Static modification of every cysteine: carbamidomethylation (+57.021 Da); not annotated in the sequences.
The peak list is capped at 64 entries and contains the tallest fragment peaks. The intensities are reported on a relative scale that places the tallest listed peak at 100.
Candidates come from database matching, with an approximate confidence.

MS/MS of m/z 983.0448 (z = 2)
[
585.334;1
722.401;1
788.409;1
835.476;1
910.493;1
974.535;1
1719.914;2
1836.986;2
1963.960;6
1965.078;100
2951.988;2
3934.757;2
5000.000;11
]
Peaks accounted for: {"788.409": "y7", "1836.986": "y18", "585.334": "b6", "722.401": "b7 +H", "835.476": "b8 +I", "1719.914": "b17", "910.493": "y18-NH3 2+", "974.535": "precursor-NH3 2+", "1965.078": "precursor"}
Peptide call: KGNTALHIASLAGQEEVVK
Match confidence: strong, 90%
Matched intensity: 84%; Backbone bonds with an ion: 6 of 18; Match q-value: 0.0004

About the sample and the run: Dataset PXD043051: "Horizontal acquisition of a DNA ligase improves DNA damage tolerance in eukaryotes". Taxon: Adineta vaga. Conditions of this sample: material: whole animal soluble protein extract. The protease used was trypsin. Mass spectrometer: timsTOF Pro.